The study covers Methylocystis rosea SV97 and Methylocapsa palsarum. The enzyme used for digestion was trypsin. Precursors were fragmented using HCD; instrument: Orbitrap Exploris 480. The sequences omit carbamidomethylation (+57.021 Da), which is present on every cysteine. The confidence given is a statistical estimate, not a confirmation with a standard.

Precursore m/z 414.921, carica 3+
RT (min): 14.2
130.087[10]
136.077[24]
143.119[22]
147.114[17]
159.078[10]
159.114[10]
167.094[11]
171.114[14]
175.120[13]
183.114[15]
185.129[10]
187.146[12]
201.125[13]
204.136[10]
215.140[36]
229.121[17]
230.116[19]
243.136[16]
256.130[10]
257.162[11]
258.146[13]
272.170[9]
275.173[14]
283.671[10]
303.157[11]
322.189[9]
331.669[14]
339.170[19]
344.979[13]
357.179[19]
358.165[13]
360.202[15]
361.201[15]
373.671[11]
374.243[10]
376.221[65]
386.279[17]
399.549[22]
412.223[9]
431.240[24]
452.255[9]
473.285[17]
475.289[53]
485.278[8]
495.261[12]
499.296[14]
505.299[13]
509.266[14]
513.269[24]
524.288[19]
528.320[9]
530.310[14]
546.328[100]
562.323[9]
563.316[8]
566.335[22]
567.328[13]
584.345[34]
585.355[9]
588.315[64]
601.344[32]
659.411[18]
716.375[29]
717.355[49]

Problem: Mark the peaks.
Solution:
ion	m/z
y1+	147.11
y2+	275.17
y3+	376.22
y4+	475.29
y5+	546.33
y6+	659.41
b6+	584.35
y1-NH3+	130.09
y2-H2O+	257.16
y2-NH3+	258.15
y5-H2O+	528.32
y10-H2O++	499.30
b6-H2O+	566.34
b6-H2O++	283.67
int(PSA)	256.13
int(PSAT)	357.18

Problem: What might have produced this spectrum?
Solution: {"VKPSATIAVTQK": "very strong"}

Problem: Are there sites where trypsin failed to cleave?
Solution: There are none.

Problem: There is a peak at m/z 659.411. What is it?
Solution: Peak at m/z 659.411, assigned y6+: the last 6 residues (IAVTQK), charge 1+.

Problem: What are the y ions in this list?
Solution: y1, y2, y3, y4, y5 and y6.